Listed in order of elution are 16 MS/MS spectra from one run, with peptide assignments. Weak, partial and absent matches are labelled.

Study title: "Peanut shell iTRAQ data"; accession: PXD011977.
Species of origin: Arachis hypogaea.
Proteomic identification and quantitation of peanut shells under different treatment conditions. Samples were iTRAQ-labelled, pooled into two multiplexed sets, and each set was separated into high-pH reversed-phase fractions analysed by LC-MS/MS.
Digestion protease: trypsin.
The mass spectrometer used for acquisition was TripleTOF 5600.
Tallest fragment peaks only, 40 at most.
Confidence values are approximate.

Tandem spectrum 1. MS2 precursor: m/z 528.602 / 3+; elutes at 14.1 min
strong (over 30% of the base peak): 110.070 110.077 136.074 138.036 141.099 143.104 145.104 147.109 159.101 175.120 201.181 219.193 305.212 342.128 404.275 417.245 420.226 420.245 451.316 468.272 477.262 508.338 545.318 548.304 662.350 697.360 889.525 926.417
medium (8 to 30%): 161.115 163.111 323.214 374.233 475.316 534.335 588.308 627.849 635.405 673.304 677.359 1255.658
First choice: (+304.21)-YGGN(+0.98)NDLQLER
Assignment confidence: 20%
Alternatives: (+304.21)-YGGNN(+0.98)DLQLER [15%]
Matched peaks for the leading candidate: 305.21 tag ion, 175.12 y1+, 417.25 y3+, 468.27 b1+, 926.42 b6+, 136.07 immonium Y

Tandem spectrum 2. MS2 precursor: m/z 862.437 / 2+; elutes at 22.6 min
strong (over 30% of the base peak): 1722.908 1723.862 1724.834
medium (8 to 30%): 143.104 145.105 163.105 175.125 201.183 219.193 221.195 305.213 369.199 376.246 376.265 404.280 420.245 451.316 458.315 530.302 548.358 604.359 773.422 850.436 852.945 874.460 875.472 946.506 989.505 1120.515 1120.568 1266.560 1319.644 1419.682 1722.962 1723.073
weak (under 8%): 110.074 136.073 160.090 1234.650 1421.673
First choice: (+304.21)-ALDMN(+0.98)TAEDAIVR
Assignment confidence: 98%
Mods: an iTRAQ 8-plex tag on the N-terminus and deamidation on N5 | Formula: C65[13C]7H122N19[15N]O26S | Matched intensity: 20% | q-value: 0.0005 | Organism: Arachis hypogaea
Matched peaks: 305.21 tag ion, 458.32 y4+, 773.42 y7+, 1120.52 y10+, 376.25 b1+, 850.44 b5+, 874.46 y8+, 604.36 b3+, 989.51 y9+, 1266.56 b9+

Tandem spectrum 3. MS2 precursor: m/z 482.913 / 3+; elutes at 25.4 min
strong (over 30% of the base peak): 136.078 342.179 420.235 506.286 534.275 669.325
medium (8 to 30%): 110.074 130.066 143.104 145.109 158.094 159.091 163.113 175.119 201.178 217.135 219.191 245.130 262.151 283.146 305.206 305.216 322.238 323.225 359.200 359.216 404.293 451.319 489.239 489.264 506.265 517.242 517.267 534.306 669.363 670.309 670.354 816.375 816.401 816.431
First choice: (+304.21)-N(+0.98)NPFYFPSR
Assignment confidence: 98%
Mods: an iTRAQ 8-plex tag on the N-terminus and deamidation on N1 | Formula: C61[13C]7H95N16[15N]O18 | Matched intensity: 58% | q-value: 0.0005
Matched peaks: 534.28 b2+, 669.33 y5+, 420.24 b1+, 136.08 immonium Y, 506.29 a2+, 342.18 y3-NH3+, 245.13 y4-NH3++, 359.20 y3+, 506.27 y4+, 175.12 y1+, 816.40 y6+, 517.24 b2-NH3+, 158.09 y1-NH3+, 489.24 y4-NH3+, 262.15 y2+

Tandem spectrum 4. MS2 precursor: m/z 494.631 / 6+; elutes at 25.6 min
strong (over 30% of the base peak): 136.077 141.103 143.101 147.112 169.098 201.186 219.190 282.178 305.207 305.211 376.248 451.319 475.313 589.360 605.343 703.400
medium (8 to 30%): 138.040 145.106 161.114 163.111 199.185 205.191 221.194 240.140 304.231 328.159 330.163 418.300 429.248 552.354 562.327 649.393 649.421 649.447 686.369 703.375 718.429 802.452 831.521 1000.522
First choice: (+304.21)-AVNNVNTIIAPALIGK(+304.21)DPTK(+304.21) selected as M+1
Assignment confidence: 50%
Alternatives: (+304.21)-AVNNVN(+0.98)TIIAPALIGK(+304.21)DPTK(+304.21) [25%]
Matched peaks for the leading candidate: 376.25 b1+, 451.32 y1+, 703.40 b4+, 589.36 b3+, 475.31 b2+, 305.21 tag ion, 282.18 internal IAP, 649.42 y3+, 1000.52 b7-NH3+, 328.16 internal VNN, 686.37 b4-NH3+

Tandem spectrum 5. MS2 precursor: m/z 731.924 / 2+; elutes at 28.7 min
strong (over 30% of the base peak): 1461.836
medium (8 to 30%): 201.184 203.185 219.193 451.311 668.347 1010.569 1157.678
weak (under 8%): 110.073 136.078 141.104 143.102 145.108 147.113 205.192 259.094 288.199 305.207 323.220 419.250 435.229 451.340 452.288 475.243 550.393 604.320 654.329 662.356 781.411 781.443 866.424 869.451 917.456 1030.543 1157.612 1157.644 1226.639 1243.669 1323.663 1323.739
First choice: (+304.21)-FTDLMVK(+304.21) selected as M+1
Assignment confidence: 98%
Mods: an iTRAQ 8-plex tag on the N-terminus and an iTRAQ 8-plex tag on K7 | Formula: C53[13C]14H112N14[15N]2O17S | Matched intensity: 15% | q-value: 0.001
Matched peaks: 451.31 y1+, 668.35 b3+, 1010.57 y6+, 452.29 b1+, 550.39 y2+, 781.44 b4+

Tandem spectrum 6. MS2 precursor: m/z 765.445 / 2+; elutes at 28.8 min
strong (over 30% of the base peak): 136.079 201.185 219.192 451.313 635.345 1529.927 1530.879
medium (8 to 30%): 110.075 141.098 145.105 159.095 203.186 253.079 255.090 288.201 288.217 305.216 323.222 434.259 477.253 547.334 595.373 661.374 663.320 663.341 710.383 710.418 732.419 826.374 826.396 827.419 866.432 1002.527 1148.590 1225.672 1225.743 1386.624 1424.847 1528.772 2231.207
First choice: (+304.21)-ELNAIFSK(+304.21)
Assignment confidence: 70%
Matched peaks: 451.31 y1+, 434.26 b1+, 661.37 b3+, 732.42 b4+, 547.33 b2+

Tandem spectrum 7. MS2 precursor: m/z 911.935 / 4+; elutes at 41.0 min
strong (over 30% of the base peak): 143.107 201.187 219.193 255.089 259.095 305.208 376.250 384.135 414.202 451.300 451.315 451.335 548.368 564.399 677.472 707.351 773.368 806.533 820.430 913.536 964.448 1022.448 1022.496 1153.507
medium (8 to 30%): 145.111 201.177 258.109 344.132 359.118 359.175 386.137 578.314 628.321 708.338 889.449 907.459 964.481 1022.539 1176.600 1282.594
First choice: (+304.21)-ASDELSDMQTN(+0.98)GLNNDEVEQDDLELLK(+304.21)
Assignment confidence: 55%
Alternatives: (+304.21)-ASDELSDMQTNGLNNDEVEQDDLELLK(+304.21) selected as M+1 [10%]; (+304.21)-ASDELSDMQTNGLN(+0.98)NDEVEQDDLELLK(+304.21) [10%]; (+304.21)-ASDELSDMQTNGLNN(+0.98)DEVEQDDLELLK(+304.21) [10%]
Matched peaks for the leading candidate: 451.32 y1+, 564.40 y2+, 1022.50 b7+, 707.35 b4+, 820.43 b5+, 376.25 b1+, 451.30 y5-H2O++, 806.53 y4+, 889.45 b6-H2O+, 907.46 b6+, 578.31 b3+, 359.12 internal NDE

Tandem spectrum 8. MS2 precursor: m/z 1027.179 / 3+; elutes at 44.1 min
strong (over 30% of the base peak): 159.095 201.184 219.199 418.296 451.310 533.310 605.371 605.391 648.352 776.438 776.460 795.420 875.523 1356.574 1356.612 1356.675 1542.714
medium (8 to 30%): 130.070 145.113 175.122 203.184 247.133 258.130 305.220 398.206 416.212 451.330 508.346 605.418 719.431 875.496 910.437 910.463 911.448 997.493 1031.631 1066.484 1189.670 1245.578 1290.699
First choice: (+304.21)-LDDFDSSSGQWFVTTGGVVGNPGK(+304.21) selected as M+1
Assignment confidence: 99%
Mods: an iTRAQ 8-plex tag on the N-terminus and an iTRAQ 8-plex tag on K24 | Formula: C123[13C]14H208N34[15N]2O44 | Matched intensity: 55% | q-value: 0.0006 | Organism: Arachis hypogaea
Matched peaks: 159.10 immonium W, 1356.61 b10+, 605.39 y3+, 648.35 b3+, 875.52 y6+, 451.31 y1+, 776.46 y5+, 1542.71 b11+, 418.30 b1+, 795.42 b4+, 911.45 b5+ M+1, 1066.48 b7-H2O+, 997.49 b6+, 719.43 y4+, 508.35 y2+, 1189.67 y10+, 910.44 b5+, 1031.63 y8+

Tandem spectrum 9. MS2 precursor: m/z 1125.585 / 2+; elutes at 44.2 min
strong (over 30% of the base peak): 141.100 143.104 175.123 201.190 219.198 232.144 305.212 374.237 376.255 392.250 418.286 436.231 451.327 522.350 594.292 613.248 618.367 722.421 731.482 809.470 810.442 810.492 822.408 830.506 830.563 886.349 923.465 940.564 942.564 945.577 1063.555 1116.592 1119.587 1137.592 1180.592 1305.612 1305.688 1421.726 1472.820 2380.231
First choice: (+304.21)-SSDLDQLSGLTALSPLDGR selected as M+1
Assignment confidence: 80%
Matched peaks: 822.41 b5+, 232.14 y2+, 1116.59 prec-NH3++, 1421.73 b11+, 305.21 tag ion, 810.44 y8-H2O+, 392.25 b1+, 594.29 b3+, 1063.56 b7+

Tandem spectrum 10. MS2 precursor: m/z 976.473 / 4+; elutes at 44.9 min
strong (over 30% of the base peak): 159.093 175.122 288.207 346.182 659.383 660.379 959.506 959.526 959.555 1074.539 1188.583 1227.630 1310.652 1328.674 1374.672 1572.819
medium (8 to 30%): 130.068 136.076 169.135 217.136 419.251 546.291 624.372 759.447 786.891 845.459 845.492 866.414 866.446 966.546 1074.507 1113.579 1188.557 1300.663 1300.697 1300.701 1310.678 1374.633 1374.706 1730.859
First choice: (+304.21)-YRPSSAFNTPFWTTNSGNPVWNN(+0.98)NSVLTVGNR
Assignment confidence: 75%
Alternatives: (+304.21)-YRPSSAFNTPFWTTNSGNPVWNNN(+0.98)SVLTVGNR [10%]
Organism: Arachis hypogaea
Matched peaks for the leading candidate: 659.38 y6+, 1328.67 b9+, 159.09 immonium W, 1227.63 b8+, 1572.82 b11+, 1188.58 y11+, 346.18 y3+, 1374.67 y12+, 1074.54 y10+, 175.12 y1+, 959.53 y9+, 845.49 y8+, 1113.58 b7+, 136.08 immonium Y, 546.29 y5+, 624.37 b2+, 1300.70 a9+, 1310.68 b9-H2O+, 966.55 b6+

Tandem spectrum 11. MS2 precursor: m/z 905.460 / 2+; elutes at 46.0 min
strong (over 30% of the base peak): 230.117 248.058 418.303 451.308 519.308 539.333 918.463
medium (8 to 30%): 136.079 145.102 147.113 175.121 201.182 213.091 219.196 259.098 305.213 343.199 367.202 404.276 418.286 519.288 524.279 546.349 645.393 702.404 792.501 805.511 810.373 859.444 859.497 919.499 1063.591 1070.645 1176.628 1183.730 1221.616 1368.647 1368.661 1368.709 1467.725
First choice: (+304.21)-VDPDQFTNFVIPN
Assignment confidence: 99%
Mods: an iTRAQ 8-plex tag on the N-terminus | Formula: C76[13C]7H124N19[15N]O25 | Matched intensity: 31% | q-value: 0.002
Matched peaks: 230.12 y2+, 519.31 b2+, 1467.73 b10+, 404.28 b1+, 1221.62 b8+, 1368.66 b9+, 305.21 tag ion, 213.09 y2-NH3+, 859.44 b5+, 343.20 y3+

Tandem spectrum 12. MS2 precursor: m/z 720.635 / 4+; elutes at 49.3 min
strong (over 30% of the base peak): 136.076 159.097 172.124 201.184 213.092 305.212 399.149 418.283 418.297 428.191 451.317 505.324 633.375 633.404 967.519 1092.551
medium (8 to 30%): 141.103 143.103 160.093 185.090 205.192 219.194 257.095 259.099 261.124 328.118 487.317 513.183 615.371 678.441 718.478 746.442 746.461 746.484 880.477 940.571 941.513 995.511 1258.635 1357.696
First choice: (+304.21)-LSQLPDANN(+0.98)VVIAFPDDGAWK(+304.21)
Assignment confidence: 40%
Alternatives: (+304.21)-LSQLPDAN(+0.98)NVVIAFPDDGAWK(+304.21) [40%]
Organism: Arachis hypogaea
Matched peaks for the leading candidate: 451.32 y1+, 633.38 b3+, 418.30 b1+, 305.21 tag ion, 1092.55 y7+, 505.32 b2+, 615.37 b3-H2O+, 995.51 y6+, 746.46 b4+, 1357.70 b10+, 487.32 b2-H2O+, 1258.64 b9+, 941.51 b6-NH3+, 880.48 y5+

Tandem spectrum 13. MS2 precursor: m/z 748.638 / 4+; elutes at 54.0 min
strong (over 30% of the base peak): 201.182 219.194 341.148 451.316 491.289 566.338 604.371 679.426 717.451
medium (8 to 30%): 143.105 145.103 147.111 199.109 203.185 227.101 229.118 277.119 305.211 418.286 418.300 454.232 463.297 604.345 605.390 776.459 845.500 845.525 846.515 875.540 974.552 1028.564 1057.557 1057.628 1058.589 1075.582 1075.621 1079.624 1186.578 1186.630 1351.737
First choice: (+304.21)-WLLQETFEPENLGTDSFLDK(+304.21) selected as M+1
Assignment confidence: 90%
Alternatives: (+304.21)-WLLQETFEPEN(+0.98)LGTDSFLDK(+304.21) [5%]
Mods: an iTRAQ 8-plex tag on the N-terminus and an iTRAQ 8-plex tag on K20 | Formula: C123[13C]14H208N30[15N]2O42 | Matched intensity: 64% | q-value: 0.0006
Matched peaks for the leading candidate: 566.34 y2+, 604.37 b2+, 451.32 y1+, 491.29 b1+, 717.45 b3+, 679.43 y3+, 974.55 b5+, 227.10 internal EP, 305.21 tag ion, 1351.74 b8+, 1186.63 y8+, 229.12 internal LD, 1058.59 b6-NH3+, 845.53 b4+, 463.30 a1+, 277.12 internal FE, 1028.56 y6+, 1075.62 b6+

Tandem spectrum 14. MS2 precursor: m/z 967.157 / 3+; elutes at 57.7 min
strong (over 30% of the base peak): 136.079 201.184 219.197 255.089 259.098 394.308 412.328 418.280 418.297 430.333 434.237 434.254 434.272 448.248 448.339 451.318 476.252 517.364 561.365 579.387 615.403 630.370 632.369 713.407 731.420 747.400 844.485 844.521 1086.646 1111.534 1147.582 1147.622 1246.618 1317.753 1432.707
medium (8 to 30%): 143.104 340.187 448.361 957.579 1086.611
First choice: (+304.21)-EPVTLLEYSMN(+0.98)AVTEGIDAIATTR
Assignment confidence: 80%
Alternatives: (+304.21)-EPVTLLEYSMNAVTEGIDAIATTR selected as M+1 [10%]
Matched peaks for the leading candidate: 434.25 b1+, 632.37 y6+, 1086.65 b7+, 713.41 b4-H2O+, 1147.58 y11+, 844.52 b5+, 731.42 b4+, 747.40 y7+, 1432.71 y14+, 630.37 b3+, 448.25 y4+, 957.58 b6+

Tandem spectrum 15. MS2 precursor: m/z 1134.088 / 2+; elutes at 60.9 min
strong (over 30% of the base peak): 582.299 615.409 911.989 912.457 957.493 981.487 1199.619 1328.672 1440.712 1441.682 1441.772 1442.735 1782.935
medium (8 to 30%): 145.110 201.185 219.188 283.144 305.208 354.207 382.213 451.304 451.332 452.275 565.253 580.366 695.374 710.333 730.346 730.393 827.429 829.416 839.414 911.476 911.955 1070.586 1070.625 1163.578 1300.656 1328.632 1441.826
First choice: (+304.21)-FYN(+0.98)VQIEELPANVAELL
Assignment confidence: 55%
Alternatives: (+304.21)-FYNVQ(+0.98)IEELPANVAELL [10%]
Matched peaks for the leading candidate: 1199.62 b7+, 957.49 b5+, 1328.67 b8+, 1441.77 b9+, 1070.59 b6+, 452.28 b1+

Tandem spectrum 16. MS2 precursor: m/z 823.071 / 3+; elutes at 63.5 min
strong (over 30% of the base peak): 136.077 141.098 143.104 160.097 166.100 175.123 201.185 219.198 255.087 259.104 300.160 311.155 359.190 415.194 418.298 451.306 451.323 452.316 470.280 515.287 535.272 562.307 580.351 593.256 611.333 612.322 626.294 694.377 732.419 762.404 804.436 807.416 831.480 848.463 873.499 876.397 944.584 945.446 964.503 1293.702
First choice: (+304.21)-GRGRGATGGFGGGYAAGYENER selected as M+3
Assignment confidence: 60%
Matched peaks: 136.08 immonium Y, 611.33 b10++, 945.45 y19++